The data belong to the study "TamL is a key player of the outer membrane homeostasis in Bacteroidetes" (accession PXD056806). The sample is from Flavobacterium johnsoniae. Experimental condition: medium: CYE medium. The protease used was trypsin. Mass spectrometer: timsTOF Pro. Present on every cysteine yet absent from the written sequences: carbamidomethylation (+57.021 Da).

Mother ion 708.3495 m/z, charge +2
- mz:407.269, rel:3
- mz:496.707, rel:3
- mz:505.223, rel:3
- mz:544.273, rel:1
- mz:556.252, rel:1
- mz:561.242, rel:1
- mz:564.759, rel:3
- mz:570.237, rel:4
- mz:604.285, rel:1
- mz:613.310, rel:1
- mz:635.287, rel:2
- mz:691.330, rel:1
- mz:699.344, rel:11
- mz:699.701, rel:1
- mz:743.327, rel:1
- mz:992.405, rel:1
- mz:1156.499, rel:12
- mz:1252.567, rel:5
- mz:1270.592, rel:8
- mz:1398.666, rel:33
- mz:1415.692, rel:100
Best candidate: QAEEEREHFLK - 0.99
Elemental formula: C61H94N18O21 | Precursor error: +0.3 ppm | Intensity explained: 78% | Backbone bonds with an ion: 5 of 10 | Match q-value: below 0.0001 | Source protein: Ferritin (SAMN05444388_109126, A0A1M5S586) | Neutral mass: 1414.684 Da
Fragment annotation: 407.269 y3; 496.707 b8-NH3++; 505.223 b8++; 544.273 y8++; 570.237 b9-NH3++; 635.287 b10++; 699.344 parent-H2O++; 743.327 b6; 992.405 b8-NH3; 1156.499 b9; 1252.567 b10-NH3; 1270.592 y10-NH3; 1415.692 parent